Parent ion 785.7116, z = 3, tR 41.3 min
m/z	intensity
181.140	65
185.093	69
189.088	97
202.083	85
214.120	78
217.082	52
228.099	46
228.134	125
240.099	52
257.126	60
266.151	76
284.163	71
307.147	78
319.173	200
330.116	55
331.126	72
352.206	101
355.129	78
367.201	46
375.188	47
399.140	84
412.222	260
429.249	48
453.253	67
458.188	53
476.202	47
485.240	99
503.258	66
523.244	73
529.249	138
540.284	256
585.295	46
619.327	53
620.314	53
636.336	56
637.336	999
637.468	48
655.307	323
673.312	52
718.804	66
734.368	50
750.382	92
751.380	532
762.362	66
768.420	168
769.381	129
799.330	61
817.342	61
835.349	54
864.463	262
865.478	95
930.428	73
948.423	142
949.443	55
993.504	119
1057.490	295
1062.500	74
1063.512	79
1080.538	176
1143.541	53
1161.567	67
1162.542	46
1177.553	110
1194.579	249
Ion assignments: y1 at 181.140, int PS at 185.093, b2 at 189.088, int SN at 202.083, int NV at 214.120, int SE at 217.082, b3-H2O at 228.099, int NI at 228.134, y6++ at 319.173, int NSE at 331.126, y3 at 352.206, int LNPS at 412.222, y4 at 453.253, b5-H2O at 458.188, b5 at 476.202, y5 at 540.284, y6-H2O at 619.327, y6-NH3 at 620.314, y6 at 637.336, y7 at 751.380, b9-H2O at 817.342, b9 at 835.349, y8 at 864.463, b10-H2O at 930.428, b10 at 948.423, y9 at 993.504, y10-NH3 at 1063.512, y10 at 1080.538, b12-H2O at 1143.541, y11-NH3 at 1177.553, y11 at 1194.579
Top candidate: STGTETGSNINVNSELNPSTGNR(+6)
Certainty: 99%
Modifications: a heavy SILAC label on R23
Theoretical neutral mass: 2354.1042 Da
Mass error: +3.7 ppm
Share of listed intensity explained: 62%
Bond coverage: 14 of 22
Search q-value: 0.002
Source protein: Sister chromatid cohesion protein PDS5 homolog A (PDS5A, Q29RF7)
Precursor neutral mass: 2354.113 Da

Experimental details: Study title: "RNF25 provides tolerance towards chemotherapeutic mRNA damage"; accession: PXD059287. The sample was obtained from Homo sapiens. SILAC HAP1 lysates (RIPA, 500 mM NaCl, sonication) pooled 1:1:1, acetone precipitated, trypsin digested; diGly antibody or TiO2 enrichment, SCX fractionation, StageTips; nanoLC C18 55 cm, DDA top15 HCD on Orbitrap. Sample details: strain: HAP1; material: cells; dose: 5 µM; time: 4 hours; extract: diGly (ubiquitin remnant) peptide enrichment. The proteins were cleaved with trypsin. MS2 spectra: HCD, acquired on Q Exactive Plus.